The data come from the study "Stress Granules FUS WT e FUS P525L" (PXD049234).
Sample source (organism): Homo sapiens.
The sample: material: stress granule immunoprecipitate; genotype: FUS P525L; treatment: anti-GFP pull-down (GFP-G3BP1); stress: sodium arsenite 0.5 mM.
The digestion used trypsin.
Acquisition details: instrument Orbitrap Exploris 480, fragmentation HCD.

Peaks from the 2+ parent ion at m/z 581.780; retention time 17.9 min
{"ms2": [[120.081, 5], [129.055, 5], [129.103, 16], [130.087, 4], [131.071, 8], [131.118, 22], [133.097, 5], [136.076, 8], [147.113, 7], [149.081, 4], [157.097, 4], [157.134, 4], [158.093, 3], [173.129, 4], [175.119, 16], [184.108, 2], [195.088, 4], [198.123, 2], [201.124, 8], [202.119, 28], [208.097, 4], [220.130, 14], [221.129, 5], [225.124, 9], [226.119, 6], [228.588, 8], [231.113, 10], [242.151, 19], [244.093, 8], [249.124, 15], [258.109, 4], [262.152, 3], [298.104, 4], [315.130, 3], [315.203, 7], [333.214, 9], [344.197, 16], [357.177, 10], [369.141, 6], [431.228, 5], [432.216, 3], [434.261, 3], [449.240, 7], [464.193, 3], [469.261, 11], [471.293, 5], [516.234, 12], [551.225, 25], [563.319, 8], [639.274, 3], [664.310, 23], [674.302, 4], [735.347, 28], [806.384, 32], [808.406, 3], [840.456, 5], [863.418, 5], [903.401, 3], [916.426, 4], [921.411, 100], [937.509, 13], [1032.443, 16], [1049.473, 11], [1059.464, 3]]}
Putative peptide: IQDAALSC(+57.02)ER 0.99
Modified residues: carbamidomethylation on C8
Elemental formula: C46H79N15O18S
Monoisotopic mass: 1161.5448 Da
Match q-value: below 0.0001
From protein: Ankyrin repeat domain-containing protein 26 (ANKRD26, Q9UPS8)
Protein positions: 728-737
Species: Homo sapiens
Neutral mass: 1161.545 Da
Peak identities: y1-NH3 (158.093), internal-LS-CO (173.129), y1 (175.119), internal-LS (201.124), b2-NH3 (225.124), b2 (242.151), internal-QD (244.093), internal-DAA (258.109), internal-QDA (315.130), b3 (357.177), y3 (464.193), y9-H2O²⁺ (516.234), y4 (551.225), y5 (664.310), y6 (735.347), y7 (806.384), y8-H2O (903.401), y8 (921.411), y9-NH3 (1032.443), y9 (1049.473)